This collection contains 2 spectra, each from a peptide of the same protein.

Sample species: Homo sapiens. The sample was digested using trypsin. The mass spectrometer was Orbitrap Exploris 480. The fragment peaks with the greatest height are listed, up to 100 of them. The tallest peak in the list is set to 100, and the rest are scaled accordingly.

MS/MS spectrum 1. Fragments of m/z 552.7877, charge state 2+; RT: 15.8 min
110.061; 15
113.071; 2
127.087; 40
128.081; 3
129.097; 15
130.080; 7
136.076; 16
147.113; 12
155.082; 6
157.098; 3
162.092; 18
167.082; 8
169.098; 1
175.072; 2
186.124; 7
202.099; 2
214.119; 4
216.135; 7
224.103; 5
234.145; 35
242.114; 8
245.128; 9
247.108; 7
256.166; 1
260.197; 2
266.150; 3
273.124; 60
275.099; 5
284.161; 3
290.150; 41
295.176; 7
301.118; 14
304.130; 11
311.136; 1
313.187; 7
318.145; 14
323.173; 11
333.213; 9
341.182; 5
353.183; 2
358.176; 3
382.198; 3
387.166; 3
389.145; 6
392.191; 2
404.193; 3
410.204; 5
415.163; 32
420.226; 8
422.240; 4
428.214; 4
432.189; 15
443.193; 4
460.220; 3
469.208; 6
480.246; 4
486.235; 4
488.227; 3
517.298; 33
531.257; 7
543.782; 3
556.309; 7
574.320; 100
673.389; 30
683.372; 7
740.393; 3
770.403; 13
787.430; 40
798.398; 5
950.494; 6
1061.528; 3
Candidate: [Delta:H(2)C(2)]-QYNVGPSVSK [high]
Annotated peaks:
147.113 → y1 +K
234.145 → y2 +S
333.213 → y3 +V
517.298 → y5 +PS
574.320 → y6 +G
673.389 → y7 +V
787.430 → y8 +N
950.494 → y9 +Y
155.082 → b1 +[Delta:H(2)C(2)]-Q
318.145 → b2 +Y
432.189 → b3 +N
531.257 → b4 +V
216.135 → y2-18
556.309 → y6-18
770.403 → y8-17
301.118 → b2-17
415.163 → b3-17
127.087 → a1
290.150 → a2
404.193 → a3
543.782 → parent-18^2
157.098 → internal VG
186.124 → internal NV-28
214.119 → internal NV
224.103 → internal GPS-18
242.114 → internal GPS
266.150 → internal PSV-18
284.161 → internal PSV
341.182 → internal VGPS
136.076 → imm. Y

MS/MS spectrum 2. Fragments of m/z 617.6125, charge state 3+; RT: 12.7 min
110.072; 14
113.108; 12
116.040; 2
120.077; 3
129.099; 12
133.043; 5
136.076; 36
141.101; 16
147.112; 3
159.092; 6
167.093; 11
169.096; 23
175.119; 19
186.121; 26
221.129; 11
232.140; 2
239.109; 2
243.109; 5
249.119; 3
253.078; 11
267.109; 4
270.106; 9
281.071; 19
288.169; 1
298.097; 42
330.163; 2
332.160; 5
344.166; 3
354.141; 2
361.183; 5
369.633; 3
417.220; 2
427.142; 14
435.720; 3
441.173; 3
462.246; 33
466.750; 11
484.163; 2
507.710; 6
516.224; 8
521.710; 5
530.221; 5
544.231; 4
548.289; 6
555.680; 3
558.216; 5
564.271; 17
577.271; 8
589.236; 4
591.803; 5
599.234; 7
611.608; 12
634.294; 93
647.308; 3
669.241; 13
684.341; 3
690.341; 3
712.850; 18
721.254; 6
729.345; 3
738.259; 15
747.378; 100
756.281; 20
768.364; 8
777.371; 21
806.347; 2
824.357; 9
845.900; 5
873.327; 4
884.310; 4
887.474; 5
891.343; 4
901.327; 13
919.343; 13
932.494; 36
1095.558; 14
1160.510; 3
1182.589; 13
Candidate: C[Carbamidomethyl]HEGGQSYK[Carbamidomethyl]IGDTWR [high]
Annotated peaks:
175.119 → y1 +R
462.246 → y3 +TW
577.271 → y4 +D
634.294 → y5 +G
747.378 → y6 +I
932.494 → y7 +K[Carbamidomethyl]
466.750 → y7^2
1095.558 → y8 +Y
548.289 → y8^2
1182.589 → y9 +S
591.803 → y9^2
684.341 → y11^2 +GQ
712.850 → y12^2 +G
777.371 → y13^2 +E
845.900 → y14^2 +H
564.271 → y14^3
298.097 → b2 +C[Carbamidomethyl]H
427.142 → b3 +E
484.163 → b4 +G
669.241 → b6 +GQ
919.343 → b8 +SY
647.308 → y10-17^2
768.364 → y13-18^2
738.259 → b7-18
369.633 → b7-18^2
901.327 → b8-18
133.043 → a1
891.343 → a8
611.608 → parent-18^3
243.109 → internal GGQ
267.109 → internal HE
110.072 → imm. H
136.076 → imm. Y
159.092 → imm. W

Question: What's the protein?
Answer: Fibronectin (FN1, P02751).